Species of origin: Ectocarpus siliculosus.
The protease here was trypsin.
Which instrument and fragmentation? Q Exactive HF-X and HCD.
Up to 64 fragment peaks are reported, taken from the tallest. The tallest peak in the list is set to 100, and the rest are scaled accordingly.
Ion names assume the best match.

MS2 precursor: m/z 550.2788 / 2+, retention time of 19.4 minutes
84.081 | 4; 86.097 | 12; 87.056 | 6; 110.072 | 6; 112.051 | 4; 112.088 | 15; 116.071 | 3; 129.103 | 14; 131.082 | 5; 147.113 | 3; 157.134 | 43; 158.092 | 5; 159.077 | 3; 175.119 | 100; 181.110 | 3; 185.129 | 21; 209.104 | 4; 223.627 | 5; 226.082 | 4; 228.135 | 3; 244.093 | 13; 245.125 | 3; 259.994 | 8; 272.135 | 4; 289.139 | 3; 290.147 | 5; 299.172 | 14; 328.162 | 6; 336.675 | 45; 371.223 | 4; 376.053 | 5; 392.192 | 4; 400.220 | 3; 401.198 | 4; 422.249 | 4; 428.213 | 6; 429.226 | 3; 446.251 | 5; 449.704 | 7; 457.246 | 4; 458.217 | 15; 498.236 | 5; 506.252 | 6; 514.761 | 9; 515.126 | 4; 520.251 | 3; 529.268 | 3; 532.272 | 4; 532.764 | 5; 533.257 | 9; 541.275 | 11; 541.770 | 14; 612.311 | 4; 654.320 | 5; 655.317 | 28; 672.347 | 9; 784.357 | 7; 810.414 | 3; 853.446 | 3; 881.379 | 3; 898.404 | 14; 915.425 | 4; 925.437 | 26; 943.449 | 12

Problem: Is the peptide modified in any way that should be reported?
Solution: None.

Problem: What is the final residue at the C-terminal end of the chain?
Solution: That is arginine (R).

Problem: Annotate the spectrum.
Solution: 86.097 [L/I immonium] | 87.056 [N immonium] | 112.088 [R-17 immonium] | 157.134 [a2] | 158.092 [y1-17] | 175.119 [y1] | 185.129 [b2] | 226.082 [int. NE-18] | 228.135 [int. LN] | 244.093 [int. NE] | 272.135 [y2-18] | 290.147 [y2] | 299.172 [b3] | 328.162 [y5-17(2+)] | 336.675 [y5(2+)] | 392.192 [y6-18(2+)] | 400.220 [a4] | 401.198 [y6(2+)] | 428.213 [b4] | 429.226 [y3-17] | 446.251 [y3] | 449.704 [y7-17(2+)] | 458.217 [y7(2+)] | 498.236 [int. PERD] | 506.252 [y8-17(2+)] | 514.761 [y8(2+)] | 541.275 [precursor-18(2+)] | 541.770 [precursor-17(2+)] | 654.320 [b6] | 655.317 [y5-17] | 672.347 [y5] | 784.357 [y6-17] | 810.414 [b7] | 898.404 [y7-17] | 915.425 [y7] | 925.437 [b8]

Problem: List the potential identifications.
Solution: ALNEPERDR
Estimated confidence: 0.99
Close rivals: none close

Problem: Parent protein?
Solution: 60S ribosomal protein L12 (Esi_0194_0014, D7FPM0), residues 84 to 92.

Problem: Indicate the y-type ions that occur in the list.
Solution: y1, y2, y3, y5, y6, y7 and y8.

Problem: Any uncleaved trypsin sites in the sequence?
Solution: 1 altogether: after R7.

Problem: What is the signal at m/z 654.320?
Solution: That's b6 at m/z 654.320, in other words the first 6 residues (ALNEPE), charge 1+.